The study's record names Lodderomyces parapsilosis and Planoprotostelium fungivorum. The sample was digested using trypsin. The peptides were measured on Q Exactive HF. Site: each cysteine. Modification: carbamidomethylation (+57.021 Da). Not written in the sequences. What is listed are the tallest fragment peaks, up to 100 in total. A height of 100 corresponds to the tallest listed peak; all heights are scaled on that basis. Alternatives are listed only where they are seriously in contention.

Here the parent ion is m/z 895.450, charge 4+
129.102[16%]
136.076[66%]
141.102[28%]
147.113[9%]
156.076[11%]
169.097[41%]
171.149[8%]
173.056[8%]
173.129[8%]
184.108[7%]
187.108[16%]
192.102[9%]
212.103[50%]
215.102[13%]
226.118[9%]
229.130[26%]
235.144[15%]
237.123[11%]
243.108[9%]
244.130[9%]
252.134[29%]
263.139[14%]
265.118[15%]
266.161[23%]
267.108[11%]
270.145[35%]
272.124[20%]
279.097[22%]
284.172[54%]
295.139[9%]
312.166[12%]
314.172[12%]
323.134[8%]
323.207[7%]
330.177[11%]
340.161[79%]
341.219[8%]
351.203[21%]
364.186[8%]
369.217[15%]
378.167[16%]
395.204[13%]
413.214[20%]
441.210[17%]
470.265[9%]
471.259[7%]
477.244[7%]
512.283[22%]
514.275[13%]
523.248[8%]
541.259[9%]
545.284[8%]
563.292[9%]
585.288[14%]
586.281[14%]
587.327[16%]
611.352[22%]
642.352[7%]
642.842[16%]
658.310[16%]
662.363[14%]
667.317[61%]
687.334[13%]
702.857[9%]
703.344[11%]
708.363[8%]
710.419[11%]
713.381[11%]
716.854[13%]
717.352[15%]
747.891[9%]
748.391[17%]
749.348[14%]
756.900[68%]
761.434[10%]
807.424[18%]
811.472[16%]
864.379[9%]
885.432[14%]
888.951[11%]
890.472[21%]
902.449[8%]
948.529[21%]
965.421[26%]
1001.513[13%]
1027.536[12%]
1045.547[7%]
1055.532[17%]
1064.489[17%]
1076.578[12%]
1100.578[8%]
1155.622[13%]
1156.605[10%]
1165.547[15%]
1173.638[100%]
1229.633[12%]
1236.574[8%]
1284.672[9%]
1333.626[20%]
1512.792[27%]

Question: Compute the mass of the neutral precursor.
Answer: 3577.771 Da [(m/z − 1.00728) × 4].

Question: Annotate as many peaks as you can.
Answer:
129.102 y1-18
136.076 imm(Y)
147.113 y1
173.056 b2
226.118 internal-PGA
244.130 a3
252.134 internal-PAT-18
266.161 y2-18
270.145 internal-PAT
272.124 b3
284.172 y2
314.172 internal-DVV
340.161 internal-PNQ
364.186 internal-VYT
378.167 internal-YDV
395.204 y3-18
413.214 y3
441.210 internal-TPNQ
512.283 y4
523.248 b6-18
541.259 b6
563.292 internal-PGAHTV
585.288 internal-PATVTD
587.327 y11(2+)
611.352 y5
642.352 y12-18(2+)
642.842 y12-17(2+)
710.419 y6
747.891 y14-18(2+)
748.391 y14-17(2+)
756.900 y14(2+)
807.424 y15(2+)
811.472 y7
888.951 y16(2+)
948.529 y8
1076.578 y10
1155.622 y11-18
1156.605 y11-17
1173.638 y11
1284.672 y12-17
1512.792 y14

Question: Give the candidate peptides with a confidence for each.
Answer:
  GDVPATVTDKGDGLYDVVYTPNQPGAHTVVVEHK, 99%

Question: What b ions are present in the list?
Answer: b2, b3 and b6.

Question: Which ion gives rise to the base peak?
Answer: m/z 1173.638 is y11: the last 11 residues (PGAHTVVVEHK), charge 1+.

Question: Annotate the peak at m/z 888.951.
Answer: The ion observed at m/z 888.951 is y16(2+). It represents the last 16 residues (YTPNQPGAHTVVVEHK), charge 2+.